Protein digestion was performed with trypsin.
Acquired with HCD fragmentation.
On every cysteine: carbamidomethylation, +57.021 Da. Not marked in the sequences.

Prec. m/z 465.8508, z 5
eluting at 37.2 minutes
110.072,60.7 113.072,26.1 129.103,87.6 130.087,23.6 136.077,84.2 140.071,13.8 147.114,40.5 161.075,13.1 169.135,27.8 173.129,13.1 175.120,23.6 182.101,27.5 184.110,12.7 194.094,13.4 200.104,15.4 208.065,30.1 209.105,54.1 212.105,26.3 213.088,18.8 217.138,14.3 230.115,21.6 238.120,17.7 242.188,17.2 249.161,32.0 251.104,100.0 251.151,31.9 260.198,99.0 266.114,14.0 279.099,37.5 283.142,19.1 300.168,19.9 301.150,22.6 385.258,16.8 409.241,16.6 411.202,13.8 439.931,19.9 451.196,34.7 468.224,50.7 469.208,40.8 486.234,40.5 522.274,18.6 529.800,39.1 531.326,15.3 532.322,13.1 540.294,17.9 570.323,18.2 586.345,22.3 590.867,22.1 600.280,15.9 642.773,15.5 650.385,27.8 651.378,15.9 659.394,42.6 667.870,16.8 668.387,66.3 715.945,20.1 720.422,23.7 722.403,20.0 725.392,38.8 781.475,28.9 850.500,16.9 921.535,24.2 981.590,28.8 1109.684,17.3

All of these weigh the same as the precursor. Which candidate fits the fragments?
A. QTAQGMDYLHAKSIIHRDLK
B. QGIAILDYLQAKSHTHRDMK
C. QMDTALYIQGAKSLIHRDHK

Answer: A (QTAQGMDYLHAKSIIHRDLK).

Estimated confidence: 0.99
Peak annotations: 110.072 (immonium H), 129.103 (y1-18), 130.087 (y1-17), 136.077 (immonium Y), 147.114 (y1), 200.104 (internal AQ), 209.105 (internal HA), 212.105 (b2-18), 213.088 (b2-17), 230.115 (b2), 242.188 (y2-18), 251.104 (internal DY-28), 251.151 (internal LH), 260.198 (y2), 279.099 (internal DY), 283.142 (b3-18), 301.150 (b3), 411.202 (b4-18), 439.931 (y11^3+), 468.224 (b5-18), 469.208 (b5-17), 486.234 (b5), 531.326 (y4), 570.323 (y14^3+), 590.867 (y10^2+), 650.385 (y5-18), 659.394 (y11^2+), 668.387 (y5), 715.945 (y12^2+), 781.475 (y6), 981.590 (y8), 1109.684 (y9)